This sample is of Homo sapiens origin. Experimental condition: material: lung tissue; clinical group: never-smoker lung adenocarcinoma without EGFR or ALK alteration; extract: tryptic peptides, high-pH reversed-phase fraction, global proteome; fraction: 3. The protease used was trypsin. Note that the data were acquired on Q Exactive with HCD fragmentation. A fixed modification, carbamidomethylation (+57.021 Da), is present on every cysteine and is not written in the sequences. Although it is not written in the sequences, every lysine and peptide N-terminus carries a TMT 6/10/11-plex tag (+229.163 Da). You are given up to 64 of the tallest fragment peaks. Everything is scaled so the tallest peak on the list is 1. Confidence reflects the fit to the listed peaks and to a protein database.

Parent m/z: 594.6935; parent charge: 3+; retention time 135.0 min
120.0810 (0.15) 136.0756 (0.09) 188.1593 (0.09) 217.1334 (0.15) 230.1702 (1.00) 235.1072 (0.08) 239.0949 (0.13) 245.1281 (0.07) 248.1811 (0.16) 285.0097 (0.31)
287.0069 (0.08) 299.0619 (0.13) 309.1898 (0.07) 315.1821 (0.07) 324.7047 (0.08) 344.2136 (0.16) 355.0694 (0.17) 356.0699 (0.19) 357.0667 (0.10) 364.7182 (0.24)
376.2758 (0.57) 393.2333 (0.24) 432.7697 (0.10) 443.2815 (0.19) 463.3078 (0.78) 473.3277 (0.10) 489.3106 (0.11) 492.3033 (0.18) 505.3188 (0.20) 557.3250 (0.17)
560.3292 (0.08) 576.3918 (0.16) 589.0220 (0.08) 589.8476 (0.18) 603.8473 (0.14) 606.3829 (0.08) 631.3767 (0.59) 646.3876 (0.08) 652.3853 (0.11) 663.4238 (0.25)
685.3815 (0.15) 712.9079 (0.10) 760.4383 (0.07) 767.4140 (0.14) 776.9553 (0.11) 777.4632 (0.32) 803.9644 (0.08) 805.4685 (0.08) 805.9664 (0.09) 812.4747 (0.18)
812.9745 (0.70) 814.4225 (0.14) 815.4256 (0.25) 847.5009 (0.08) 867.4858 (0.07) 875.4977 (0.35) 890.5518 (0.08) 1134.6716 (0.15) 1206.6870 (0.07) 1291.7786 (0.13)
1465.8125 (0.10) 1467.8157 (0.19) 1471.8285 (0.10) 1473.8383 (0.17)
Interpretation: YVRPFLNSISK
Reliability: 0.99
PTMs: only the fixed ones
Chemical formula: C78[13C]8H138N18[15N]2O20
Calculated mass: 1781.0605 Da
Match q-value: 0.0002
Species: Homo sapiens
Interpreted peaks:
120.0810 (0.15) [Imm-F] 136.0756 (0.09) [Imm-Y] 188.1593 (0.09) [n/a] 217.1334 (0.15) [internal-PF-CO] 230.1702 (1.00) [whole tag] 235.1072 (0.08) [n/a] 239.0949 (0.13) [n/a] 245.1281 (0.07) [internal-PF] 248.1811 (0.16) [n/a] 285.0097 (0.31) [n/a]
287.0069 (0.08) [n/a] 299.0619 (0.13) [n/a] 309.1898 (0.07) [n/a] 315.1821 (0.07) [n/a] 324.7047 (0.08) [b3(2+)] 344.2136 (0.16) [n/a] 355.0694 (0.17) [n/a] 356.0699 (0.19) [n/a] 357.0667 (0.10) [n/a] 364.7182 (0.24) [b4-NH3(2+)]
376.2758 (0.57) [y1] 393.2333 (0.24) [b1] 432.7697 (0.10) [n/a] 443.2815 (0.19) [n/a] 463.3078 (0.78) [y2] 473.3277 (0.10) [n/a] 489.3106 (0.11) [n/a] 492.3033 (0.18) [b2] 505.3188 (0.20) [n/a] 557.3250 (0.17) [n/a]
560.3292 (0.08) [b7(2+)] 576.3918 (0.16) [y3] 589.0220 (0.08) [p-NH3(3+)] 589.8476 (0.18) [n/a] 603.8473 (0.14) [b8(2+)] 606.3829 (0.08) [n/a] 631.3767 (0.59) [b3-NH3] 646.3876 (0.08) [n/a] 652.3853 (0.11) [n/a] 663.4238 (0.25) [y4]
685.3815 (0.15) [n/a] 712.9079 (0.10) [n/a] 760.4383 (0.07) [y5-NH3] 767.4140 (0.14) [n/a] 776.9553 (0.11) [n/a] 777.4632 (0.32) [y5] 803.9644 (0.08) [n/a] 805.4685 (0.08) [n/a] 805.9664 (0.09) [n/a] 812.4747 (0.18) [n/a]
812.9745 (0.70) [n/a] 814.4225 (0.14) [n/a] 815.4256 (0.25) [n/a] 847.5009 (0.08) [n/a] 867.4858 (0.07) [n/a] 875.4977 (0.35) [b5-NH3] 890.5518 (0.08) [y6] 1134.6716 (0.15) [y8] 1206.6870 (0.07) [b8] 1291.7786 (0.13) [n/a]
1465.8125 (0.10) [n/a] 1467.8157 (0.19) [n/a] 1471.8285 (0.10) [n/a] 1473.8383 (0.17) [n/a]
Probably mixed in: NVNQEVVDFEK [z=3] - 443.2815 b2 | 505.3188 y2 | 557.3250 b3 | 652.3853 y3 | 685.3815 b4 | 767.4140 y4 | 814.4225 b5